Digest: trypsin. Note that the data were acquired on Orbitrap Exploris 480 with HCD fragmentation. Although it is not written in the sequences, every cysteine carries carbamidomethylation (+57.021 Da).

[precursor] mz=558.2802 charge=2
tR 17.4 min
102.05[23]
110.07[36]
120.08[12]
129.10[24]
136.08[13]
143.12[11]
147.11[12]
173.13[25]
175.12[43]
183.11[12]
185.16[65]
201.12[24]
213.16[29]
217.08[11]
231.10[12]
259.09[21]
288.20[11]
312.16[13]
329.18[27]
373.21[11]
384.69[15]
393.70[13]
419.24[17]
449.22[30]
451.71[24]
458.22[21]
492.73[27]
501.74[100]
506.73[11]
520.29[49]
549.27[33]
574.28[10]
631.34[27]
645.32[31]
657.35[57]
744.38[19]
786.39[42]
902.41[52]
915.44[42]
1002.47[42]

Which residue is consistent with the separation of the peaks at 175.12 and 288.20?
The gap equals 113.08 and corresponds to leucine or isoleucine (L/I), which has a residue mass of 113.08.

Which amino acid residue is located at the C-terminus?
Arginine (R)

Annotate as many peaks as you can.
y8^2+ (501.74), y5 (657.35), y4 (520.29), y1 (175.12), y8 (1002.47), y7 (915.44), y6 (786.39), imm. H (110.07), parent-H2O^2+ (549.27), y7-H2O^2+ (449.22), y8-H2O^2+ (492.73), y5^2+ (329.18), a2 (173.13), b2 (201.12), imm. E (102.05), internal EE (259.09), y7^2+ (458.22), y3 (419.24), y6-H2O^2+ (384.69), b3-H2O (312.16), y6^2+ (393.70), b2-H2O (183.11), internal EE-CO (231.10), internal SE (217.08), y2 (288.20)

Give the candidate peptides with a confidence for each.
LSEEHTMLR [99%]

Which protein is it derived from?
Probable acyl-CoA dehydrogenase fadE25 (C0Q92_10770, A0A845VFJ7, Streptomyces albidoflavus), residues 12 to 20 (shared; other genes: 1).

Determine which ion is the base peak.
m/z 501.74 is due to y8^2+, that is, the last 8 residues (SEEHTMLR), charge 2+.

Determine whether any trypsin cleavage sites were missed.
No.